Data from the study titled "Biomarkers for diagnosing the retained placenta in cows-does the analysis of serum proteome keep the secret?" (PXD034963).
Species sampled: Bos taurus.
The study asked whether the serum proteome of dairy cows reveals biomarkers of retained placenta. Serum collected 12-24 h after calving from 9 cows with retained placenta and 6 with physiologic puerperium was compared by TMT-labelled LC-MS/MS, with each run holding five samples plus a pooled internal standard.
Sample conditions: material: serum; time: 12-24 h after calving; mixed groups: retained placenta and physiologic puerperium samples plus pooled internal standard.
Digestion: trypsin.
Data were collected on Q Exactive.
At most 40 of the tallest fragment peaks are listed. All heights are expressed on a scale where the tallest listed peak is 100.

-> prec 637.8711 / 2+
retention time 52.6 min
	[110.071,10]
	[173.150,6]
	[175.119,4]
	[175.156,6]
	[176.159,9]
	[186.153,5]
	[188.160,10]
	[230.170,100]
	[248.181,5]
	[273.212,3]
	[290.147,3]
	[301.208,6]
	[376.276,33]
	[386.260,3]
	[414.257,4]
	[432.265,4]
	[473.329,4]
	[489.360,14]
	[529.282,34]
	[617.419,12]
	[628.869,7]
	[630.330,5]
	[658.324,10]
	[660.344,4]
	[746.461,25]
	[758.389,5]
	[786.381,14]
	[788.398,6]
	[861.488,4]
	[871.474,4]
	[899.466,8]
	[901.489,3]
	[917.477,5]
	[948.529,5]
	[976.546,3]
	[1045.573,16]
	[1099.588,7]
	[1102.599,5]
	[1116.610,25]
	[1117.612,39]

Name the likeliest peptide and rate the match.
(+229.16)-PSDEQLK(+229.16) (99%)

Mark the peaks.
mz,ion
230.170,intact tag
376.276,y1
386.260,a2
414.257,b2
489.360,y2
529.282,b3
617.419,y3
628.869,prec-H2O++
630.330,a4
658.324,b4
746.461,y4
758.389,a5
786.381,b5
861.488,y5
871.474,a6
899.466,b6
948.529,y6

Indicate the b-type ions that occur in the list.
b2, b3, b4, b5 and b6.

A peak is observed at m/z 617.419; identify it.
The annotation at m/z 617.419 is y3, which stands for the last 3 residues (QLK), charge 1+.

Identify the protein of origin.
IGK protein (IGK, Q05B55), residues 145 to 151.

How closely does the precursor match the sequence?
The m/z calculates to 637.8715, so the error is -0.6 ppm.